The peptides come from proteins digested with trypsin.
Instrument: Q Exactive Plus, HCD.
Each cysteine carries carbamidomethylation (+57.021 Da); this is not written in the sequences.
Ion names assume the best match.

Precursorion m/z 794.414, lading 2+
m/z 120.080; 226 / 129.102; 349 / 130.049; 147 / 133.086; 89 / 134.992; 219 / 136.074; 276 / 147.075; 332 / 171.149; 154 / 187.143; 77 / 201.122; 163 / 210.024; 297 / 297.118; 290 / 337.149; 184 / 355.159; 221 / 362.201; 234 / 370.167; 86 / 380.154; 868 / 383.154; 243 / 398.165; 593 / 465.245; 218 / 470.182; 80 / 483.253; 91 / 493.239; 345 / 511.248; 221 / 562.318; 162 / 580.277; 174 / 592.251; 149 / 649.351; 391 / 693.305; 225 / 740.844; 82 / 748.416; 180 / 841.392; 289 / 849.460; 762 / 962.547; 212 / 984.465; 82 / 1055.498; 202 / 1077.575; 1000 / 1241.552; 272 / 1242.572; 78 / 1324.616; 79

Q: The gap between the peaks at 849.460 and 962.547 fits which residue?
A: A gap of 113.087 fits leucine or isoleucine (L/I), residue mass 113.084.

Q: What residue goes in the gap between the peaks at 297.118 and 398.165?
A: Measured gap 101.047 versus residue mass 101.048: a match to threonine (T).

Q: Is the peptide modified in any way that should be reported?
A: Yes. Present: cyclisation to pyroglutamate on the N-terminus.

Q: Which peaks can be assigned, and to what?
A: 362.20 (y4), 562.32 (y6), 649.35 (y7), 748.42 (y8), 849.46 (y9), 962.55 (y10), 1077.58 (y11), 297.12 (b3), 398.17 (b4), 511.25 (b5), 129.10 (y1-H2O), 201.12 (y2-NH3), 380.15 (b4-H2O), 493.24 (b5-H2O), 370.17 (a4), 483.25 (a5)

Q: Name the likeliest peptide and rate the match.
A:
1. [Gln->pyro-Glu]-QGQTIDITVSSIGSAK, probability 99%

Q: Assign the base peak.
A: You are looking at y11 at m/z 1077.575, which corresponds to the last 11 residues (DITVSSIGSAK), charge 1+.

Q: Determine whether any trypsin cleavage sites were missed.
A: Count: 0.